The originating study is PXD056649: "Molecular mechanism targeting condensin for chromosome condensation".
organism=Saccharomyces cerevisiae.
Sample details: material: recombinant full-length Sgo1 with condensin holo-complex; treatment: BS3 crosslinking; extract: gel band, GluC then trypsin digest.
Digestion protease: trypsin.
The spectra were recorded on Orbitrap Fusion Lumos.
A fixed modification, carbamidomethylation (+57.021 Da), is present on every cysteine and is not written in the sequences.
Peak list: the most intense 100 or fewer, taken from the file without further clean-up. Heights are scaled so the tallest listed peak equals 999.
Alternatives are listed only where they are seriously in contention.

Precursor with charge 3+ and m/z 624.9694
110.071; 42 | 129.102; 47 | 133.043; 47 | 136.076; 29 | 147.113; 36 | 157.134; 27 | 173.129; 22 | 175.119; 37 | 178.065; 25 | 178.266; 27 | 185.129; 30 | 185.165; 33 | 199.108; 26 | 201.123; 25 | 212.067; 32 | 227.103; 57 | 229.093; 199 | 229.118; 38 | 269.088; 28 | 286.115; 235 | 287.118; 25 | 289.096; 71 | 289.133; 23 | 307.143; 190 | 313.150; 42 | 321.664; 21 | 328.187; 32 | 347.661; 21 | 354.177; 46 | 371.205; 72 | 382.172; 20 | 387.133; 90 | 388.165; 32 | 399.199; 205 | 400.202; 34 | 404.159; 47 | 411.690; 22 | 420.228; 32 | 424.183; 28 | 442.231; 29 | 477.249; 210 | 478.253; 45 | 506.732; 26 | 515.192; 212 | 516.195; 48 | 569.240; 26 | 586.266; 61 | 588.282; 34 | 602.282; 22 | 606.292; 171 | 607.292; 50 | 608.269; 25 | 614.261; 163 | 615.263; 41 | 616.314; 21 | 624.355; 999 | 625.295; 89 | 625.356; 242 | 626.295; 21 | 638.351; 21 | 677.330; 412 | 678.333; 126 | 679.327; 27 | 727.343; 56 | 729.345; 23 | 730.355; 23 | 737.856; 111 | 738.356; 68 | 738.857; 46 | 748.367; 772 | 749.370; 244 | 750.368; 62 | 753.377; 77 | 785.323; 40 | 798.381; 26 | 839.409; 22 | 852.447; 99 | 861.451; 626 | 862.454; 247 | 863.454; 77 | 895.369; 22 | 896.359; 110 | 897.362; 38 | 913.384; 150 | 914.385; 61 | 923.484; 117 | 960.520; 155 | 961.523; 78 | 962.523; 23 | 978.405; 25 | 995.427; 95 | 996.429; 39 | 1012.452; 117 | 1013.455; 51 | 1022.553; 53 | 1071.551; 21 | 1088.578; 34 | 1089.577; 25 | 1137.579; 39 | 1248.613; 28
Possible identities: {"NNGLPECQVIAAEGLCK": 0.99}
Modified residues: only the fixed ones; Error: -0.3 ppm; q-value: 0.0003; Protein: Condensin complex subunit 3 (YCG1, Q06680); Observed mass: 1871.886 Da
Ions assigned:
| m/z | ion |
|---|---|
| 147.113 | y1 |
| 307.143 | y2 |
| 420.228 | y3 |
| 477.249 | y4 |
| 606.292 | y5 |
| 677.330 | y6 |
| 748.367 | y7 |
| 861.451 | y8 |
| 960.520 | y9 |
| 1088.578 | y10 |
| 1248.613 | y11 |
| 737.856 | y13^2+ |
| 229.093 | b2 |
| 286.115 | b3 |
| 399.199 | b4 |
| 785.323 | b7 |
| 913.384 | b8 |
| 1012.452 | b9 |
| 129.102 | y1-H2O |
| 289.133 | y2-H2O |
| 588.282 | y5-H2O |
| 1071.551 | y10-NH3 |
| 729.345 | y13-NH3^2+ |
| 212.067 | b2-NH3 |
| 269.088 | b3-NH3 |
| 382.172 | b4-NH3 |
| 608.269 | b6-NH3 |
| 895.369 | b8-H2O |
| 896.359 | b8-NH3 |
| 995.427 | b9-NH3 |
| 371.205 | a4 |
| 157.134 | IA-CO internal |
| 185.129 | IA internal |
| 199.108 | PE-CO internal |
| 227.103 | PE internal |
| 289.096 | CQ internal |
| 387.133 | PEC internal |
| 388.165 | CQV internal |
| 515.192 | PECQ internal |
| 614.261 | PECQV internal |
| 727.343 | PECQVI internal |
| 133.043 | imm. C(cam) |
| 287.118 | b3 13C |
| 400.202 | b4 13C |
| 478.253 | y4 13C |
| 516.195 | PECQ internal 13C |
| 607.292 | y5 13C |
| 615.263 | PECQV internal 13C |
| 678.333 | y6 13C |
| 738.356 | y13^2+ 13C |
| 738.857 | y13^2+ 13C2 |
| 749.370 | y7 13C |
| 750.368 | y7 13C2 |
| 862.454 | y8 13C |
| 863.454 | y8 13C2 |
| 897.362 | b8-NH3 13C |
| 914.385 | b8 13C |
| 961.523 | y9 13C |
| 962.523 | y9 13C2 |
| 996.429 | b9-NH3 13C |
| 1013.455 | b9 13C |
| 1089.577 | y10 13C |